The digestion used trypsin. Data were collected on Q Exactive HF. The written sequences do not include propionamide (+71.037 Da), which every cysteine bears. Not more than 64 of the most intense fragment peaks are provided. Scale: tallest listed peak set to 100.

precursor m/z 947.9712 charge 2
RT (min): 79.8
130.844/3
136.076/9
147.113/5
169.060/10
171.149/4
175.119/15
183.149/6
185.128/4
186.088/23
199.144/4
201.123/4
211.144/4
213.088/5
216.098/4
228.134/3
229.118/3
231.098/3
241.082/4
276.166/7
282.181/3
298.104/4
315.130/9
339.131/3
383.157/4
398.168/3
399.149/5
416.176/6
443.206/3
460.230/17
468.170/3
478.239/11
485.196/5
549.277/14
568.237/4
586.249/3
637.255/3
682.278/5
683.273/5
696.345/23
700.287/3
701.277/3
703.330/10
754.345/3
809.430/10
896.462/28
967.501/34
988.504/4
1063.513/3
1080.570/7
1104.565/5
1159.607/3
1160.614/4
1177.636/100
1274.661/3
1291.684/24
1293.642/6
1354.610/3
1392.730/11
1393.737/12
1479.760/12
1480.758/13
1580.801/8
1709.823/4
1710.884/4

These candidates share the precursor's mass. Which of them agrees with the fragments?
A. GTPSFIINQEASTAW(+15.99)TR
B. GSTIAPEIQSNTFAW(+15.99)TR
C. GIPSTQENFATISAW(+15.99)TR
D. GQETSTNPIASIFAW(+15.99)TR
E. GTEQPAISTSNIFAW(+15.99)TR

Result: D, GQETSTNPIASIFAW(+15.99)TR. The number of matched b and y ions is 4 for A, 5 for B, 4 for C, 17 for D and 8 for E.

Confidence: 0.90
Explained peaks: 169.060 [b2-NH3], 175.119 [y1], 183.149 [int PI-CO], 185.128 [int IA], 186.088 [b2], 201.123 [int SI], 211.144 [int PI], 213.088 [int ET-H2O], 216.098 [int TN], 231.098 [int ET], 276.166 [y2], 282.181 [int PIA], 298.104 [b3-NH3], 315.130 [b3], 398.168 [b4-H2O], 399.149 [b4-NH3], 416.176 [b4], 460.230 [y3-H2O], 478.239 [y3], 485.196 [b5-H2O], 549.277 [y4], 586.249 [b6-H2O], 696.345 [y5], 700.287 [b7-H2O], 701.277 [b7-NH3], 809.430 [y6], 896.462 [y7], 967.501 [y8], 1080.570 [y9], 1160.614 [y10-NH3], 1177.636 [y10], 1274.661 [y11-NH3], 1291.684 [y11], 1392.730 [y12], 1393.737 [y12 iso1], 1479.760 [y13], 1480.758 [y13 iso1], 1580.801 [y14]